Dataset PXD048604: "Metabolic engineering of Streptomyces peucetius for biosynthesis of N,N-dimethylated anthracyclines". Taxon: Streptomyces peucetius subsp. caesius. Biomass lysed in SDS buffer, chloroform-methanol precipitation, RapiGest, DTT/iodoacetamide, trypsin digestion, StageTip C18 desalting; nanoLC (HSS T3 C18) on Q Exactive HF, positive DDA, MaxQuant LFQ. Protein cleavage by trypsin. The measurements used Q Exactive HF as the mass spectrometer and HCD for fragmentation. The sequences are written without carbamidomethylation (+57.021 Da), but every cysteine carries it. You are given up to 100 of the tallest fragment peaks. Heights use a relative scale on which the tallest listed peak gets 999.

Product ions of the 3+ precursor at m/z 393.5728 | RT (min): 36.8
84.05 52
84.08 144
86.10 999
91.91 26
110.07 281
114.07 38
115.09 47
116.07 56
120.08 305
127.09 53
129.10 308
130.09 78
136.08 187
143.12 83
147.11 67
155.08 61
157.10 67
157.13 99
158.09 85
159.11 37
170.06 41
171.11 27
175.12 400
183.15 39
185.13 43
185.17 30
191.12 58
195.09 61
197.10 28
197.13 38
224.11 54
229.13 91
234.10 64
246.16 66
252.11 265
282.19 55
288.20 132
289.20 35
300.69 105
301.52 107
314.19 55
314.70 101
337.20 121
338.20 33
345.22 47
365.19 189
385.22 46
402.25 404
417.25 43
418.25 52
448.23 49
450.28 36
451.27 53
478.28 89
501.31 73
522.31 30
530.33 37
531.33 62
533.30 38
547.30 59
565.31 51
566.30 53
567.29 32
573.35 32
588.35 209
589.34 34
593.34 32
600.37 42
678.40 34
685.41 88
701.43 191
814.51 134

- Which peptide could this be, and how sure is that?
    IGGHLLSVGVAR - confident, 99%

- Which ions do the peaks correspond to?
  175.12 = y1, 246.16 = y2, 345.22 = y3, 402.25 = y4, 501.31 = y5, 588.35 = y6, 701.43 = y7, 814.51 = y8, 171.11 = b2, 365.19 = b4, 478.28 = b5, 678.40 = b7, 158.09 = y1-NH3, 229.13 = y2-NH3, 385.22 = y4-NH3, 573.35 = b6-H2O, 143.12 = a2, 337.20 = a4, 450.28 = a5, 129.10 = VG-CO internal, 157.10 = VG internal, 195.09 = GH internal, 252.11 = GGH internal, 451.27 = HLLS internal, 86.10 = immonium L/I, 110.07 = immonium H

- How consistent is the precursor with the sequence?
  Compared with the calculated m/z (393.5717), the error amounts to +2.9 ppm.

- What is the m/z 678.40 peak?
  Peak at m/z 678.40, assigned b7: the first 7 residues (IGGHLLS), charge 1+.

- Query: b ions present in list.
  b2, b4, b5 and b7.

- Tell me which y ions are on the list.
  y1, y2, y3, y4, y5, y6, y7 and y8.